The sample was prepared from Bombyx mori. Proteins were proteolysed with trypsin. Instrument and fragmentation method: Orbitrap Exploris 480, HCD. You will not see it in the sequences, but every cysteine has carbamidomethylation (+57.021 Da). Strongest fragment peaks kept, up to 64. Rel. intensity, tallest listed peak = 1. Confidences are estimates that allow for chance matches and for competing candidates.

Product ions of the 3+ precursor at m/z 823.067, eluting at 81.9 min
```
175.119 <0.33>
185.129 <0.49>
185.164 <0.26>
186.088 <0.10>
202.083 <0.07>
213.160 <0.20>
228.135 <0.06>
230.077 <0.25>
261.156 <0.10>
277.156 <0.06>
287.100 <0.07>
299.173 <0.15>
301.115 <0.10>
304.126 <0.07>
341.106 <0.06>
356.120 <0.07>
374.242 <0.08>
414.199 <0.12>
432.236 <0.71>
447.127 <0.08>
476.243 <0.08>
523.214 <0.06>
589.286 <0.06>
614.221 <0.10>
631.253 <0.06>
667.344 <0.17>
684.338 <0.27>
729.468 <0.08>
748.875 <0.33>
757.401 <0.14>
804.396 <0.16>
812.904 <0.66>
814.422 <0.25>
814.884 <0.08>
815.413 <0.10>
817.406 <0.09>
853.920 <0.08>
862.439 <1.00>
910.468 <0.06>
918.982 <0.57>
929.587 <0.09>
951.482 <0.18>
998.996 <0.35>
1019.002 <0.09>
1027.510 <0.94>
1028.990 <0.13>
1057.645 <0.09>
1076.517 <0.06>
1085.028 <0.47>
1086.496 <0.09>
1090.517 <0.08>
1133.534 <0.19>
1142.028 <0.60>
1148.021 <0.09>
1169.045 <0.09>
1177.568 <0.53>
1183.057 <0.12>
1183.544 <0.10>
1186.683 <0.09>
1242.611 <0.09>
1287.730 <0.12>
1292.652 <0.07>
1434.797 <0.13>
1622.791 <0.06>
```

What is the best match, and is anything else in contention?
1) LANDGCIVQYRPEHGPLDAWR - 99%

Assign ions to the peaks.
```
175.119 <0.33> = y1
185.129 <0.49> = b2
185.164 <0.26> = internal IV-CO
186.088 <0.10> = internal AN
202.083 <0.07> = internal ND-CO
213.160 <0.20> = internal IV
228.135 <0.06> = internal VQ
230.077 <0.25> = internal ND
261.156 <0.10> = n/a
277.156 <0.06> = n/a
287.100 <0.07> = internal NDG
299.173 <0.15> = b3
301.115 <0.10> = internal AND
304.126 <0.07> = n/a
341.106 <0.06> = n/a
356.120 <0.07> = n/a
374.242 <0.08> = n/a
414.199 <0.12> = b4
432.236 <0.71> = y3
447.127 <0.08> = internal NDGC
476.243 <0.08> = y8^2
523.214 <0.06> = n/a
589.286 <0.06> = y10^2
614.221 <0.10> = b6-NH3
631.253 <0.06> = b6
667.344 <0.17> = y11^2
684.338 <0.27> = n/a
729.468 <0.08> = n/a
748.875 <0.33> = y12^2
757.401 <0.14> = y6
804.396 <0.16> = y13-NH3^2
812.904 <0.66> = y13^2
814.422 <0.25> = y7
814.884 <0.08> = n/a
815.413 <0.10> = n/a
817.406 <0.09> = n/a
853.920 <0.08> = y14-NH3^2
862.439 <1.00> = y14^2
910.468 <0.06> = y15-NH3^2
918.982 <0.57> = y15^2
929.587 <0.09> = n/a
951.482 <0.18> = y8
998.996 <0.35> = y16^2
1019.002 <0.09> = y17-NH3^2
1027.510 <0.94> = y17^2
1028.990 <0.13> = n/a
1057.645 <0.09> = n/a
1076.517 <0.06> = y18-NH3^2
1085.028 <0.47> = y18^2
1086.496 <0.09> = n/a
1090.517 <0.08> = n/a
1133.534 <0.19> = y19-NH3^2
1142.028 <0.60> = n/a
1148.021 <0.09> = n/a
1169.045 <0.09> = y20-NH3^2
1177.568 <0.53> = y10
1183.057 <0.12> = n/a
1183.544 <0.10> = n/a
1186.683 <0.09> = n/a
1242.611 <0.09> = n/a
1287.730 <0.12> = n/a
1292.652 <0.07> = n/a
1434.797 <0.13> = n/a
1622.791 <0.06> = n/a
```

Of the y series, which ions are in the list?
y1, y3, y6, y7, y8, y10, y11, y12, y13, y14, y15, y16, y17 and y18.